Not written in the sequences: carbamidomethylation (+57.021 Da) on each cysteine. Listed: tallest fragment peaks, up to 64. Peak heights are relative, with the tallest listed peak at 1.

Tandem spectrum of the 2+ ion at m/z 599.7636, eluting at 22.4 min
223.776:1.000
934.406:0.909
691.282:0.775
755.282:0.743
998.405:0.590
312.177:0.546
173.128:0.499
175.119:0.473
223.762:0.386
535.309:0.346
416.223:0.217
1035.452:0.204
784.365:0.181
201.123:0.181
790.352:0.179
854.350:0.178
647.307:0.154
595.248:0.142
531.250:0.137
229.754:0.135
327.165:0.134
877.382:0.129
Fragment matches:
mz,ion
175.119,y1
595.248,y5
755.282,y6
854.350,y7
998.405,y9
201.123,b2
416.223,y4-CH4SO
531.250,y5-CH4SO
691.282,y6-CH4SO
790.352,y7-CH4SO
877.382,y8-CH4SO
934.406,y9-CH4SO
1035.452,y10-CH4SO
327.165,b4-H2O
173.128,a2
ID: VTGSVCDM(+15.99)ASR
Match probability: 99%
Mods: oxidation on M8
Elemental formula: C45H79N15O19S2
Monoisotopic mass: 1197.5118 Da
Matched intensity: 67%
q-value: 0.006
Protein's organism: Cajanus cajan
Order taken from the database: V1-T2, G3-S4, D7-S10

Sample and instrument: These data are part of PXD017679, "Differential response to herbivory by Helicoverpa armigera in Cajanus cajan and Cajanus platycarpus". The material is from Cajanus cajan. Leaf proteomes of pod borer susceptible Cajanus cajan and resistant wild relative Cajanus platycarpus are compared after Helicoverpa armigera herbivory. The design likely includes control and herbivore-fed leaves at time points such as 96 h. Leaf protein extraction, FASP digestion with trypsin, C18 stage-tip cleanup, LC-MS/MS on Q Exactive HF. Sample conditions: material: leaf. The proteins were cleaved with trypsin. Note that the instrument was Q Exactive HF.